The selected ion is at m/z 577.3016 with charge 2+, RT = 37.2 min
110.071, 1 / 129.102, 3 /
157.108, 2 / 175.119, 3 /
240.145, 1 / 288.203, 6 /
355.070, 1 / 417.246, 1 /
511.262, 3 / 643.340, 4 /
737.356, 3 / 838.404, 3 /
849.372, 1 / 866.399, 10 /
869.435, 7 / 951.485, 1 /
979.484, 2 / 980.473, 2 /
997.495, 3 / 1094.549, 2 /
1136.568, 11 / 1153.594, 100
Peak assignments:
175.12	y1 +R
288.20	y2 +L
417.25	y3 +E
643.34	y5 +PE
869.44	y7 +PE
997.50	y8 +Q
511.26	b4
737.36	b6 +PE
866.40	b7 +E
979.48	b8 +L
157.11	y1-H2O
980.47	y8-NH3
849.37	b7-NH3
838.40	a7
951.49	a8
1153.59	prec
Putative IDs:
- RQPEPEELR - very strong
Modifications: none
Chemical formula: C48H80N16O17
Theoretical neutral mass: 1152.5887 Da
Mass error: -0.1 ppm
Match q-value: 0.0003
Precursor neutral mass: 1152.589 Da
Residues the ladder does not order: P3-E4, P5-E6

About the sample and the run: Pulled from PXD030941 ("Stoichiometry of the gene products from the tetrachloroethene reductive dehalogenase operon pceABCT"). The digest was prepared with trypsin. Which instrument? Orbitrap Exploris 480.